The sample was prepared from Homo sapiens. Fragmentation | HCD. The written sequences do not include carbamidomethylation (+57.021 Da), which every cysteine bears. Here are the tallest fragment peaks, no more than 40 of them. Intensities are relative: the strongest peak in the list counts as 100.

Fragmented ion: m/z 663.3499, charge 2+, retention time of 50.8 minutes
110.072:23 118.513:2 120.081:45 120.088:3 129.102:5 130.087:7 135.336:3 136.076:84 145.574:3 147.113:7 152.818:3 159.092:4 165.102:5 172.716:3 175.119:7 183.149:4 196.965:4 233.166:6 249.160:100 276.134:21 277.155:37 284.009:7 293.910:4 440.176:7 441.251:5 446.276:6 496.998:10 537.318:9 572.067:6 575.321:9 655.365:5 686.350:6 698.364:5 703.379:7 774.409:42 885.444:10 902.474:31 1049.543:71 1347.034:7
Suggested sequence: YLFQAQEWLK
Certainty: 0.99
Alternative assignments: none found
Modified residues: none
Formula: C65H92N14O16
Share of listed intensity explained: 79%
Organism: Homo sapiens
Observed mass: 1324.685 Da
Peak assignments:
| m/z | ion |
|---|---|
| 249.16 | a2 |
| 136.08 | Y immonium |
| 1049.54 | y8 |
| 120.08 | F immonium |
| 774.41 | y6 |
| 277.16 | b2 |
| 902.47 | y7 |
| 276.13 | internal FQ |
| 885.44 | y7-NH3 |
| 575.32 | y4 |
| 703.38 | y5 |
| 147.11 | y1 |
| 130.09 | y1-NH3 |
| 686.35 | y5-NH3 |
| 446.28 | y3 |
| 129.10 | y1-H2O |
| 159.09 | W immonium |